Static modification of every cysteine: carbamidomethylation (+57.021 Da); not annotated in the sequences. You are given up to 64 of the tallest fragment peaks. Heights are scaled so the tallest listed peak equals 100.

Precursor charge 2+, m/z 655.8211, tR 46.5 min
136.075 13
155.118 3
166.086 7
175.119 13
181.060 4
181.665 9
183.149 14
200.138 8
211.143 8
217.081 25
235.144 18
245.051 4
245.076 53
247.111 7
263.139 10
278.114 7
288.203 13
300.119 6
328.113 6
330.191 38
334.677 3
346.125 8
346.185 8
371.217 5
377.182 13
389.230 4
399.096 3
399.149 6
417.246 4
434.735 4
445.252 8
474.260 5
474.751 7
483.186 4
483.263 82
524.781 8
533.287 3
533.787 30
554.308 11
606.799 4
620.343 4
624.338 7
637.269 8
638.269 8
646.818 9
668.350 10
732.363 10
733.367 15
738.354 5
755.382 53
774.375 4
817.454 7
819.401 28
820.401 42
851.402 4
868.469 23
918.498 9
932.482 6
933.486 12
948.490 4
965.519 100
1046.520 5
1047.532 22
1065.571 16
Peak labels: y1 at 175.119, y2 at 288.203, y3 at 417.246, y4 at 554.308, y5 at 668.350, y5^2 at 334.677, y6 at 755.382, y7 at 868.469, y7^2 at 434.735, y8 at 965.519, y8^2 at 483.263, y9^2 at 533.787, b2 at 245.076, b3 at 346.125, y6-17 at 738.354, y8-17 at 948.490, y8-18^2 at 474.260, y8-17^2 at 474.751, y9-18^2 at 524.781, b3-18 at 328.113, a2 at 217.081, precursor-18^2 at 646.818, PL-28 internal at 183.149, PL internal at 211.143
Candidate peptides:
1. DETPLSNHELR (confidence 0.99)
PTMs: none
Calculated monoisotopic mass: 1309.6262 Da
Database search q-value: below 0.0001
Taxon: Mycobacterium tuberculosis
Measured neutral mass: 1309.628 Da
Order taken from the database: D1-E2
Another precursor seems to contribute: VYNISGTEGAAAR (2+), giving b2 at 263.139, b3 at 377.182, y5 at 445.252, y8 at 732.363, y9 at 819.401, y10 at 932.482, y11 at 1046.520

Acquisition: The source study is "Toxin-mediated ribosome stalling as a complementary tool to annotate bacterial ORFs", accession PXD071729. Derived from Mycobacterium tuberculosis H37Rv. The protease used was trypsin. Acquired on Orbitrap Eclipse.